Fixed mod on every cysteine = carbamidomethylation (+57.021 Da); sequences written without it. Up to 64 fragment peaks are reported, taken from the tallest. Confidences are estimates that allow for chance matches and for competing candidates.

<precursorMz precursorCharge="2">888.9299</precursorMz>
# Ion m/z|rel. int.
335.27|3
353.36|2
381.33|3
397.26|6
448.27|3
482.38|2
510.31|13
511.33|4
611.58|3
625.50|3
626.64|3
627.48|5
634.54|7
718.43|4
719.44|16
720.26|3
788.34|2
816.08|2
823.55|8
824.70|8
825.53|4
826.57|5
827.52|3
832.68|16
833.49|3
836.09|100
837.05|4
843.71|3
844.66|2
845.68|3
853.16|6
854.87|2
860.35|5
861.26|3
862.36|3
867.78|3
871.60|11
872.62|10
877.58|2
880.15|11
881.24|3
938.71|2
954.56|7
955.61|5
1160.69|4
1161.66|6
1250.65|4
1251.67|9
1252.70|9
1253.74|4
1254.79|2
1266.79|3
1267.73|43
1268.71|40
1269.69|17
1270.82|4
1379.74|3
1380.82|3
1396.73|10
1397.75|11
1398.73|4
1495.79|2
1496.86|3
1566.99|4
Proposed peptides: no confident match

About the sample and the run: The sample comes from Homo sapiens. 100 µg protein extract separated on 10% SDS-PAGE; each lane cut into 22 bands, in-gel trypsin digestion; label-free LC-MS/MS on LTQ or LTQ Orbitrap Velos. Experimental condition: material: carotid atherosclerotic plaque tissue; clinical group: carotid atherosclerosis; method: SDS-PAGE in-gel tryptic digest, label-free LC-MS/MS; fraction: gel band 1. The proteins had been digested by trypsin. Fragmented using CID. MS2 resolution: low (0.5 m/z tolerance).